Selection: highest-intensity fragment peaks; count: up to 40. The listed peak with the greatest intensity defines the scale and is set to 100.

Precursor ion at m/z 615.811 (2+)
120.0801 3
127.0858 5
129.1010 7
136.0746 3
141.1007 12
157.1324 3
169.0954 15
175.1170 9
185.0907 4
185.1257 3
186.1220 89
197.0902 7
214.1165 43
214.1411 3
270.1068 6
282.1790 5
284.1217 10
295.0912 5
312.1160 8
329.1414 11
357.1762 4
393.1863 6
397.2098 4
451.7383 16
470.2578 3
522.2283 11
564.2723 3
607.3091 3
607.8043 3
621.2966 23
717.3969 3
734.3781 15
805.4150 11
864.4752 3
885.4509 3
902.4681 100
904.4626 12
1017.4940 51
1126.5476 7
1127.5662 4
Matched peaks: 902.4681 -> y8 | 186.1220 -> a2 | 1017.4940 -> y9 | 214.1165 -> b2 | 621.2966 -> y5 | 451.7383 -> y8^2 | 169.0954 -> int PA | 734.3781 -> y6 | 141.1007 -> int PA-28 | 329.1414 -> b3 | 805.4150 -> y7 | 522.2283 -> y4 | 284.1217 -> int DPA | 175.1170 -> y1 | 312.1160 -> b3-17 | 197.0902 -> b2-17 | 393.1863 -> y3 | 282.1790 -> int PAL | 185.1257 -> int AL | 157.1324 -> int AL-28
Proposed peptide: NVDPALVEM(ox)AR (confidence 0.85) or NVDPALVEMSR (confidence 0.05)
The evidence is split between these peptides.
Matched intensity: 84%

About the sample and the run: Digest: trypsin. Fragmentation was carried out by HCD, with Orbitrap Exploris 480 as the instrument.